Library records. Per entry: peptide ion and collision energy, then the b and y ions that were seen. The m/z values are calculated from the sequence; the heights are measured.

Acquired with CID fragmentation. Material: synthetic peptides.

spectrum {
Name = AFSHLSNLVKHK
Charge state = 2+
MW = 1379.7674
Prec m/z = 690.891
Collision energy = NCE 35
m/z	Rel. Int.	label
219.1128	2.08	b2
284.1717	35.03	y2
306.1448	2.60	b3
322.1635	1.23	b6^2
379.1850	1.55	b7^2
412.2667	25.42	y3
413.2507	7.68	y7^2
443.2037	20.39	b4
485.2613	3.74	b9^2
511.3351	21.17	y4
538.3222	57.37	y9^2
556.2878	62.65	b5
581.8382	71.09	y10^2
617.8382	29.08	b11^2
624.4191	10.16	y5
643.3198	15.21	b6
655.3724	22.20	y11^2
738.4621	21.23	y6
757.3628	11.62	b7
825.4941	100.00	y7
870.4468	34.01	b8
938.5782	58.98	y8
969.5153	99.95	b9
1075.6371	9.19	y9
1097.6102	73.97	b10
1162.6691	8.97	y10
1234.6691	2.74	b11
}

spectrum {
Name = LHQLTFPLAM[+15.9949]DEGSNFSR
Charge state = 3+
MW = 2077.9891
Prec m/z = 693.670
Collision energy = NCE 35
m/z	Rel. Int.	label
205.1133	0.08	y3^2
251.1503	5.25	b2
262.1348	9.33	y4^2
262.1510	9.33	y2
297.1739	0.34	b5^2
334.1616	1.20	y6^2
379.2088	2.79	b3
398.6828	0.87	y7^2
409.2194	8.64	y3
419.2345	11.23	b7^2
456.1963	3.34	y8^2
475.7766	9.38	b8^2
492.2929	5.01	b4
511.2951	13.89	b9^2
523.2623	12.36	y4
529.7140	19.24	y9^2
565.2325	25.49	y10^2
584.8128	25.05	b10^2
593.3406	15.76	b5
610.2944	14.53	y5
621.7746	1.88	y11^2
642.3263	23.58	b11^2
667.3158	61.23	y6
670.3010	100.00	y12^2
706.8476	7.90	b12^2
735.3583	7.81	b13^2
740.4090	50.49	b6
743.8352	25.54	y13^2
778.8743	6.84	b14^2
794.3590	5.55	y14^2
796.3584	18.68	y7
835.8958	12.51	b15^2
837.4617	6.30	b7
850.9011	4.25	y15^2
909.4300	19.67	b16^2
911.3854	33.15	y8
914.9304	22.64	y16^2
950.5458	21.70	b8
952.9460	11.91	b17^2
983.4598	0.30	y17^2
1021.5829	16.56	b9
1058.4208	20.74	y9
1129.4579	8.65	y10
1168.6183	2.57	b10
1242.5419	1.64	y11
1283.6453	1.06	b11
1339.5947	1.24	y12
1412.6879	0.10	b12
1486.6631	0.15	y13
1587.7108	0.10	y14
}

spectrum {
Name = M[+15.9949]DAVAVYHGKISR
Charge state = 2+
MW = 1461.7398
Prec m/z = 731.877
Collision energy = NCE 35
m/z	Rel. Int.	label
262.1510	10.27	y2
263.0696	23.74	b2
334.1067	28.00	b3
349.2088	0.39	y6^2
375.2350	17.74	y3
430.7405	3.68	y7^2
433.1751	15.32	b4
452.2051	1.92	b8^2
480.2747	7.53	y8^2
480.7158	7.53	b9^2
503.3300	6.74	y4
504.2122	21.94	b5
515.7933	16.37	y9^2
544.7633	1.83	b10^2
560.3515	50.44	y5
565.3275	13.51	y10^2
600.8460	95.21	y11^2
601.3054	95.21	b11^2
603.2807	20.58	b6
658.3595	7.97	y12^2
697.4104	57.42	y6
766.3440	5.16	b7
860.4737	100.00	y7
903.4029	26.15	b8
959.5421	52.64	y8
960.4244	27.61	b9
1030.5792	89.94	y9
1088.5193	7.69	b10
1129.6477	25.78	y10
1200.6848	4.53	y11
1201.6034	5.96	b11
1288.6354	2.68	b12
1315.7117	2.99	y12
}